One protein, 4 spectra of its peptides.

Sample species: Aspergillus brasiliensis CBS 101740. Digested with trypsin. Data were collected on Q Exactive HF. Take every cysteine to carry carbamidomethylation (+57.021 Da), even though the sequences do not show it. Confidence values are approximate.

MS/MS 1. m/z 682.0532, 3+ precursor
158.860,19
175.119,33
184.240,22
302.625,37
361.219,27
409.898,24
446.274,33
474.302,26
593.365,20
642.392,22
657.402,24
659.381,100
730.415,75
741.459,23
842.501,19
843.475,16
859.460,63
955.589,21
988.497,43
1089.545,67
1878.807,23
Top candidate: KIGFPVVTITEEAGQLSVR
Conf.: secure
Identified fragments:
y1 175.119
y3 361.219
y4 474.302
y6 659.381
y7 730.415
y8 859.460
y9 988.497
y10 1089.545
b4 446.274
b6 642.392
b7 741.459
b8 842.501
b9 955.589

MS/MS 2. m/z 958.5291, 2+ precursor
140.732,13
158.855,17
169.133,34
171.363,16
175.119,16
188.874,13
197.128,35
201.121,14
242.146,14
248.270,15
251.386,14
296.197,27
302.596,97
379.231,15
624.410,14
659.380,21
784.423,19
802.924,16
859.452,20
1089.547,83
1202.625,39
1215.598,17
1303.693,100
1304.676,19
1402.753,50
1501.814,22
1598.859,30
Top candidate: IGFPVVTITEEAGQLSVR
Conf.: secure
Identified fragments:
y1 175.119
y6 659.380
y8 859.452
y10 1089.547
y11 1202.625
y12 1303.693
y13 1402.753
y14 1501.814
y15 1598.859
int(PV-28) 169.133
int(PV) 197.128
int(VT) 201.121
int(PVV) 296.197

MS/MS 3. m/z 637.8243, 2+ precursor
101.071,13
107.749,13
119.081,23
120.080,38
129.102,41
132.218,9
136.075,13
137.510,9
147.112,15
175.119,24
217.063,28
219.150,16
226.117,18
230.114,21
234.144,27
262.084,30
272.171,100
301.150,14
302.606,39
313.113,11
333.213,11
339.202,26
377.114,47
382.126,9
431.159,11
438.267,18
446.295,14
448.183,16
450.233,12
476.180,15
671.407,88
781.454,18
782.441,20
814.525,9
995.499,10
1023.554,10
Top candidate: M(ox)NDVQPGALVSK
Conf.: secure
Identified fragments:
y1 147.112
y2 234.144
y3 333.213
y4 446.295
y7 671.407
b2 262.084
b3 377.114
b4 476.180
y1-18 129.102
y8-18 781.454
y8-17 782.441
b3-64 313.113
a4 448.183
int(PGA) 226.117
int(PGAL) 339.202
int(PGALV) 438.267
imm. Q 101.071

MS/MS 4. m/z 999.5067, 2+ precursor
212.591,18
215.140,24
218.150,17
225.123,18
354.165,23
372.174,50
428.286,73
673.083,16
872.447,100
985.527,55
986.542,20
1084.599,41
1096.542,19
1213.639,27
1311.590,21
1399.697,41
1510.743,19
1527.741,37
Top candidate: EIEVQDAEVLGNDGTPLAK
Conf.: secure
Identified fragments:
y2 218.150
y4 428.286
y9 872.447
y10 985.527
y11 1084.599
y12 1213.639
y14 1399.697
y15 1527.741
b3 372.174
y15-17 1510.743
b2-18 225.123
b3-18 354.165
a2 215.140

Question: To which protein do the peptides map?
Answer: Aminopeptidase (ASPBRDRAFT_45582, A0A1L9UCC8).

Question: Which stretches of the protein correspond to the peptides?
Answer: EIEVQDAEVLGNDGTPLAK (151-169), KIGFPVVTITEEAGQLSVR (566-584), IGFPVVTITEEAGQLSVR (567-584), MNDVQPGALVSK (615-626).

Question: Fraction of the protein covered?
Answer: 5% coverage, from 50 of 976 residues.